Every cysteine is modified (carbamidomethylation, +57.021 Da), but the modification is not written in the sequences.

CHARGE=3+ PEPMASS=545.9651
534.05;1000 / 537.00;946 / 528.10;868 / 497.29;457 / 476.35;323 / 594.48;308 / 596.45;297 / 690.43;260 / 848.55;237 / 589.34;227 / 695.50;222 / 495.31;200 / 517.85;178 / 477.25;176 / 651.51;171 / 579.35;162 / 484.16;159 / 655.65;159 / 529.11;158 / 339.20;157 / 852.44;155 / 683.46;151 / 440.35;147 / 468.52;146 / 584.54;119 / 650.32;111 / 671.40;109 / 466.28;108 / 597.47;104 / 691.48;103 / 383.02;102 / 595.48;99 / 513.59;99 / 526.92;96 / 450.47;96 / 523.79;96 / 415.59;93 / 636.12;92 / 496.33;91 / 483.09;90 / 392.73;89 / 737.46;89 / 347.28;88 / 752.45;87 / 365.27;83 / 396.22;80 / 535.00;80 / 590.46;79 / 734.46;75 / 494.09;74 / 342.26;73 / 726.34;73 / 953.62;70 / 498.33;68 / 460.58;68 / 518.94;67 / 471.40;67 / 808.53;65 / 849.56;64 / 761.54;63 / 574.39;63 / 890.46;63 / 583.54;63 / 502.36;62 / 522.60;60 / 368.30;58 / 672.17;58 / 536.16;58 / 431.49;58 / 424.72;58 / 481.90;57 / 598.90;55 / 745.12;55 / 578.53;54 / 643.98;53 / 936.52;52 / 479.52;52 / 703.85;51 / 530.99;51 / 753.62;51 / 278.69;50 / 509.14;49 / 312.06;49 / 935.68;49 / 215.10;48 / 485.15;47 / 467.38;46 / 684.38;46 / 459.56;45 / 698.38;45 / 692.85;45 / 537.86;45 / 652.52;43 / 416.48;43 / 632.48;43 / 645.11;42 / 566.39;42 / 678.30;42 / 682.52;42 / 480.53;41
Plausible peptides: {"TKQIIVTDSTSDLSK": 0.99}
Mods: none
Calculated mass: 1634.8727 Da
Error: +0.5 ppm
Explained intensity: 9%
Backbone bonds with an ion: 7 of 14
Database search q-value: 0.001
Taxon: Staphylococcus aureus
Fragment annotation:
347.28: y3
392.73: b7++
450.47: b8++
471.40: b4
526.92: y10++
584.54: b5
650.32: y6
683.46: b6
684.38: b6 isotope
737.46: y7
852.44: y8
953.62: y9

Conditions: The analysed material came from Staphylococcus aureus subsp. aureus str. Newman. Peptides were produced with trypsin as the protease. These are CID spectra. Fragment m/z values are accurate only to about 0.5.